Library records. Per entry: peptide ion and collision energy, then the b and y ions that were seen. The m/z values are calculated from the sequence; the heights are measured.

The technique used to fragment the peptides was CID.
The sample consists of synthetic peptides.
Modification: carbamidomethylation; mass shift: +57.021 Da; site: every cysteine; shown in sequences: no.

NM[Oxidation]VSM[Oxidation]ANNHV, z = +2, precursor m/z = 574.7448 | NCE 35
255.145	3	y2
262.086	49	b2
361.154	24	b3
369.188	5	y3
444.206	1	y8++
448.186	8	b4
483.231	17	y4
516.205	17	b9++
517.723	16	y9++
554.268	23	y5
595.221	3	b5
666.259	6	b6
701.304	19	y6
780.302	3	b7
788.336	100	y7
887.404	80	y8
894.344	2	b8

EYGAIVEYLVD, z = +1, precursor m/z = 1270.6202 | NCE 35
534.256	2	b5
633.324	5	b6
737.372	4	y6
762.367	11	b7
925.430	28	b8
1038.514	56	b9
1137.583	100	b10
1141.578	1	y10

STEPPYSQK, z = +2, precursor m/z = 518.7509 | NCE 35
189.087	6	b2
311.663	7	y5++
318.130	13	b3
360.190	11	y6++
362.203	5	y3
424.711	10	y7++
475.235	2	y8++
512.235	3	b5
525.267	1	y4
622.320	5	y5
675.298	2	b6
719.372	100	y6
848.415	15	y7
890.389	2	b8

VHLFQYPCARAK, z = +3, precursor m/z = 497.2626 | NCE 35
237.135	15	b2
313.176	1	b5++
350.219	5	b3
351.689	16	y6++
394.708	1	b6++
433.221	4	y7++
445.288	2	y4
570.785	19	y9++
605.319	4	y5
625.346	10	b5
627.327	100	y10++
672.338	1	b11++
695.856	5	y11++
702.372	18	y6
788.409	7	b6
865.435	1	y7

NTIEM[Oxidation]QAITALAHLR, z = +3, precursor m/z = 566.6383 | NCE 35
175.119	1	y1
216.098	9	b2
288.203	2	y2
305.195	1	y5++
329.182	5	b3
391.238	4	y7++
425.262	5	y3
458.225	2	b4
483.298	1	y9++
496.299	8	y4
605.260	2	b5
609.383	4	y5
620.845	14	y11++
680.420	4	y6
685.366	91	y12++
705.856	2	b13++
733.319	1	b6
741.909	100	y13++
781.468	6	y7
792.432	2	y14++
804.356	1	b7